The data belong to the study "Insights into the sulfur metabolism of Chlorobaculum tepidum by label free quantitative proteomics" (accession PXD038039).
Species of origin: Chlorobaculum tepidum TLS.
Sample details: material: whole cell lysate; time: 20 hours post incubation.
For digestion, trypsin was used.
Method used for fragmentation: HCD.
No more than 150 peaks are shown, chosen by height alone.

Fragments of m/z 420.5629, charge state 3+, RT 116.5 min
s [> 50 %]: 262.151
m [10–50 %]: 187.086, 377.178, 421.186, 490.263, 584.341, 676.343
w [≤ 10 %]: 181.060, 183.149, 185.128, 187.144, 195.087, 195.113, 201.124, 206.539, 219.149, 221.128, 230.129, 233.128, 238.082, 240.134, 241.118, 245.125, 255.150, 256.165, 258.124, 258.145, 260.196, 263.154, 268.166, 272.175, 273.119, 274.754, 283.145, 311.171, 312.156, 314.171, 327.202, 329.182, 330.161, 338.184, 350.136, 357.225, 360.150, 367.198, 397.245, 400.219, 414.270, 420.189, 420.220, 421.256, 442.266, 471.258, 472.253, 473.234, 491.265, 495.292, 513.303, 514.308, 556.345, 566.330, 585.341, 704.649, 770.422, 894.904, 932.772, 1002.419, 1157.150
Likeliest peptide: KEALAAWLDSR
Conf.: 99%
Molecular formula: C56H90N16O17
Monoisotopic mass: 1258.6670 Da
Mass error: -0.1 ppm
Share of listed intensity explained: 73%
Backbone bonds with an ion: 8 of 10
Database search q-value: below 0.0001
Protein's organism: Chlorobaculum tepidum
Order not shown by the fragments: K1-E2, S10-R11
Identified fragments:
m/z 262.15: y2
m/z 377.18: y3
m/z 490.26: y4
m/z 676.34: y5
m/z 258.15: b2
m/z 329.18: b3
m/z 442.27: b4
m/z 513.30: b5
m/z 584.34: b6
m/z 770.42: b7
m/z 245.13: y2-17
m/z 360.15: y3-17
m/z 472.25: y4-18
m/z 473.23: y4-17
m/z 330.16: y5-17^2
m/z 240.13: b2-18
m/z 241.12: b2-17
m/z 311.17: b3-18
m/z 312.16: b3-17
m/z 495.29: b5-18
m/z 566.33: b6-18
m/z 414.27: a4
m/z 556.35: a6
m/z 185.13: internal AL
m/z 230.13: internal AW-28
m/z 256.17: internal ALA
m/z 258.12: internal AW
m/z 314.17: internal EAL
m/z 327.20: internal ALAA
m/z 263.15: y2 13C
m/z 491.27: y4 13C
m/z 514.31: b5 13C
m/z 585.34: b6 13C